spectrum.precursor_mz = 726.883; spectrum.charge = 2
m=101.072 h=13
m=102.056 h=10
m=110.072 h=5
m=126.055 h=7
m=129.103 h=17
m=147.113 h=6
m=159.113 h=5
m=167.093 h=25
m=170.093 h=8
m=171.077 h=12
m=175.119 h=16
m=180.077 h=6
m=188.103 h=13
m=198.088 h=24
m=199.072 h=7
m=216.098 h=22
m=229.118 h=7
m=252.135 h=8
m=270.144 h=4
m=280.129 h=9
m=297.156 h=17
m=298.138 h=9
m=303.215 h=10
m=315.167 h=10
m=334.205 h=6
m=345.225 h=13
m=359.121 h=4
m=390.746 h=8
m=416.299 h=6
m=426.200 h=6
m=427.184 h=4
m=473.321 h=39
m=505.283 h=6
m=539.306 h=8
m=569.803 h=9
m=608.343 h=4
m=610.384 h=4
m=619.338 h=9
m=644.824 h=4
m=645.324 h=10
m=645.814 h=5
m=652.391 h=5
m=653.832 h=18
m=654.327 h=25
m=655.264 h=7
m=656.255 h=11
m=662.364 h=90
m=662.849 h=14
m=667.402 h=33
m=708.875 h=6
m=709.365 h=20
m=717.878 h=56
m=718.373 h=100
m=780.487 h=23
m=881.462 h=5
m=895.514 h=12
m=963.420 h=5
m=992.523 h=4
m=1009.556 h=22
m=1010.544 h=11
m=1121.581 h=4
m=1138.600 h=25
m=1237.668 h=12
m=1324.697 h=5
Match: QSVENDIH[Carbamidomethyl]GLRK [leaning]
Precursor neutral mass: 1451.751 Da
Peak labels: 101.07 -> a1, 102.06 -> imm E, 110.07 -> imm H, 129.10 -> y1-18, 147.11 -> y1, 188.10 -> a2, 198.09 -> b2-18, 199.07 -> b2-17, 216.10 -> b2, 229.12 -> int. VE, 297.16 -> b3-18, 298.14 -> b3-17, 303.22 -> y2, 315.17 -> b3, 359.12 -> int. END, 390.75 -> y6^2, 416.30 -> y3, 426.20 -> b4-18, 427.18 -> b4-17, 473.32 -> y4, 505.28 -> y8^2, 569.80 -> y9^2, 619.34 -> y10^2, 644.82 -> b11-18^2, 653.83 -> b11^2, 654.33 -> b11^2+i, 655.26 -> b6-18, 656.26 -> b6-17, 662.85 -> y11^2, 667.40 -> y5, 717.88 -> p-18^2, 718.37 -> p-17^2, 780.49 -> y6, 895.51 -> y7, 963.42 -> b8-17, 992.52 -> y8-17, 1009.56 -> y8, 1121.58 -> y9-17, 1138.60 -> y9, 1237.67 -> y10, 1324.70 -> y11

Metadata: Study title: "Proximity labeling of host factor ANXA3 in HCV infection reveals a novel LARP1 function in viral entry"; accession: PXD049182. Experimental condition: organism: Homo sapiens; hepatitis C virus; strain: Huh7.5; material: cell lysate streptavidin pull-down; extract: biotinylated proteins, streptavidin enrichment, in-gel trypsin digest. Protein digestion was performed with trypsin. Data were collected with HCD fragmentation on Q Exactive.